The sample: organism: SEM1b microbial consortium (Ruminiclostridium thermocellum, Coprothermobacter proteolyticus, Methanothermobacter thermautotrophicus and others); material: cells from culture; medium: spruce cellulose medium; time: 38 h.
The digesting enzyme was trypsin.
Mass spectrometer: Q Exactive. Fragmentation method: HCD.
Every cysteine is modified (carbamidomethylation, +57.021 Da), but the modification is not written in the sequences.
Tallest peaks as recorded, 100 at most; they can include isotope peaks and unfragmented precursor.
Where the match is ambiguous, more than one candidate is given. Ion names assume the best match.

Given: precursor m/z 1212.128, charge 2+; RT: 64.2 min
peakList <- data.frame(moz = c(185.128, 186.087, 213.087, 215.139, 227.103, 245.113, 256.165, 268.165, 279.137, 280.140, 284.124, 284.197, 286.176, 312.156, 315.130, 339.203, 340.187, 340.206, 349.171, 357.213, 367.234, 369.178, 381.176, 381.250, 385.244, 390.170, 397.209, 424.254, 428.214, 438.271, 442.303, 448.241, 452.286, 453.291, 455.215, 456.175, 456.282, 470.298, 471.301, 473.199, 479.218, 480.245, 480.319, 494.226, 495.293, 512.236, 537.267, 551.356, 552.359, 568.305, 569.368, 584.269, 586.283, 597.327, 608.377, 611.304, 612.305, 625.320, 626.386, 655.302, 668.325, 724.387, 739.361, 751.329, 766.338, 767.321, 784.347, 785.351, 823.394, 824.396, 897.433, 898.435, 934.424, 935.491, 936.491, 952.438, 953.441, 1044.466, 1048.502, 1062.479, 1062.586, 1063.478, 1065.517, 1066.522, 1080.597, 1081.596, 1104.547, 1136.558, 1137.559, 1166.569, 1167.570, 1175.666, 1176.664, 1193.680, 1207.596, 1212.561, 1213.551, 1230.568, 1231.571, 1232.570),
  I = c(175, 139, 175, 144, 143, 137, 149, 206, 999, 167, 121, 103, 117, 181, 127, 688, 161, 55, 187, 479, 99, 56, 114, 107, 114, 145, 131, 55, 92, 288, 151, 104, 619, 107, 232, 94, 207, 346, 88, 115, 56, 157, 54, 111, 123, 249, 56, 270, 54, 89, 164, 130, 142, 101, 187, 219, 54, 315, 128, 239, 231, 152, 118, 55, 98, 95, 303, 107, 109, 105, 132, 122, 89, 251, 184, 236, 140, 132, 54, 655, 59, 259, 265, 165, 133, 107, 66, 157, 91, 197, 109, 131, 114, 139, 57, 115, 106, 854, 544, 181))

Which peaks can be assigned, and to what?
185.128 is b(2)+ | 186.087 is NA internal | 213.087 is PD internal | 215.139 is y(2)-CH4SO+ | 227.103 is PE internal | 256.165 is b(3)+ | 268.165 is IAT-H2O internal | 279.137 is y(2)+ | 280.140 is y(2)+ M+1 | 284.124 is GPE internal | 286.176 is IAT internal | 312.156 is PDV internal | 315.130 is NAE internal | 339.203 is b(4)-H2O+ | 340.187 is PEL internal | 340.206 is b(4)-H2O+ M+1 | 357.213 is b(4)+ | 367.234 is IVGP internal | 369.178 is PDVG internal | 381.176 is PAPD internal | 385.244 is ATIV internal | 390.170 is y(3)-H2O+ | 397.209 is GPEL internal | 428.214 is NAEI internal | 442.303 is a(5)+ | 452.286 is b(5)-H2O+ | 453.291 is b(5)-H2O+ M+1 | 455.215 is PELD internal | 470.298 is b(5)+ | 471.301 is b(5)+ M+1 | 479.218 is y(4)+ | 480.245 is PAPDV internal | 537.267 is PAPDVG internal | 551.356 is b(6)-H2O+ | 552.359 is b(6)-H2O+ M+1 | 569.368 is b(6)+ | 584.269 is PDVGTN internal | 608.377 is b(7)-H2O+ | 626.386 is b(7)+ | 751.329 is y(7)+ | 1044.466 is y(10)-H2O+ | 1062.479 is y(10)+ | 1062.586 is b(11)-H2O+ | 1063.478 is y(10)+ M+1 | 1080.597 is b(11)+ | 1081.596 is b(11)+ M+1 | 1166.569 is y(12)-CH4SO+ | 1167.570 is y(12)-CH4SO+ M+1 | 1175.666 is b(12)-H2O+ | 1176.664 is b(12)-H2O+ M+1 | 1193.680 is b(12)+ | 1230.568 is y(12)+ | 1231.571 is y(12)+ M+1 | 1232.570 is y(12)+ M+2

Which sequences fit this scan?
- AIATIVGPELDIPAPDVGTNAEIM[Oxidation]	99%

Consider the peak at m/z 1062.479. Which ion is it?
The peak at m/z 1062.479 comes from y(10)+, that is, the last 10 residues (PDVGTNAEIM), charge 1+.

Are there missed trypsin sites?
It has none.

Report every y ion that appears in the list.
y2, y4, y7, y10 and y12.